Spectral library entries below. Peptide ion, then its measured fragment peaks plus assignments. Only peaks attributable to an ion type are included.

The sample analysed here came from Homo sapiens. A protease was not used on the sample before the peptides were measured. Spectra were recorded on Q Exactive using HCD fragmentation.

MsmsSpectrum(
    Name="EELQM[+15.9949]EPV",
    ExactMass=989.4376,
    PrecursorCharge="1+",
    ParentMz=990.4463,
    ms2=[(70.0658, 255, "imm(P)"), (86.0969, 378, "imm(L/I)"), (215.1390, 994, "y2+"), (242.1499, 413, "int LQ"), (259.0737, 210, "int M[+15.9949]E-H2O"), (259.0931, 237, "b2+"), (276.1011, 248, "int QM[+15.9949]"), (277.0852, 1000, "int M[+15.9949]E"), (326.1716, 177, "y3-H2O+"), (387.1314, 151, "int QM[+15.9949]E-H2O"), (389.1862, 160, "int LQM[+15.9949]"), (405.1436, 621, "int QM[+15.9949]E"), (473.2065, 183, "y4-H2O+"), (482.2248, 553, "b4-H2O+"), (491.2159, 452, "y4+"), (500.2341, 412, "b4+"), (518.2281, 484, "int ELQM[+15.9949]"), (601.2661, 213, "y5-H2O+"), (619.2733, 181, "y5+"), (629.2601, 988, "b5-H2O+"), (647.2698, 649, "b5+"), (712.3143, 361, "b6-CH4SO+"), (732.3579, 146, "y6+"), (748.3152, 162, "a6+"), (758.3023, 464, "b6-H2O+"), (776.3103, 840, "b6+")]
)
Chance of being right: 99%